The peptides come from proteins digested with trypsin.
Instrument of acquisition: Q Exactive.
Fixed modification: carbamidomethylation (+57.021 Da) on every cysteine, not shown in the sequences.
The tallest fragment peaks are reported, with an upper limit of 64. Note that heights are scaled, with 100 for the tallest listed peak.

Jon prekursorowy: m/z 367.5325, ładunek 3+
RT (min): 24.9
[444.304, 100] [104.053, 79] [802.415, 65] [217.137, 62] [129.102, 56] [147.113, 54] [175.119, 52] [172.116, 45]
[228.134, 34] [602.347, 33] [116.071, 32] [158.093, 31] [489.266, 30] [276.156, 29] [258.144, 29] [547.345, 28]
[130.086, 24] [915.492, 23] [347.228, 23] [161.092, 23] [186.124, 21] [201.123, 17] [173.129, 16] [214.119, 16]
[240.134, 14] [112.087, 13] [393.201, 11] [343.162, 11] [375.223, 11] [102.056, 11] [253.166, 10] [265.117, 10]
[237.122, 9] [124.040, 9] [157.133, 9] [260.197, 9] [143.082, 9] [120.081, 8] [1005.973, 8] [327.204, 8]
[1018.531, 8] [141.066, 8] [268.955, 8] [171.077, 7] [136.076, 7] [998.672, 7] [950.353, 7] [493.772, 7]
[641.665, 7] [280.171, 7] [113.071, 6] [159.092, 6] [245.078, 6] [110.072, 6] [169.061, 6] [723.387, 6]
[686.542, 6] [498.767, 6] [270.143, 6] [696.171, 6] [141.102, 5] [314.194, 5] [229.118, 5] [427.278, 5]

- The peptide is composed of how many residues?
  9 residues in total.

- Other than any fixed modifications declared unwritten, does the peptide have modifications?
  None.

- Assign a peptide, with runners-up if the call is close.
  NAINEDLRR
ID confidence: 99%

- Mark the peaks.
  102.056 imm(E) | 112.087 imm(R-NH3) | 158.093 a2 | 169.061 b2-NH3 | 175.119 y1 | 280.171 y4++ | 314.194 y2-NH3 | 393.201 y6-NH3++ | 427.278 y3-NH3 | 444.304 y3 | 493.772 y8++ | 802.415 y6 | 915.492 y7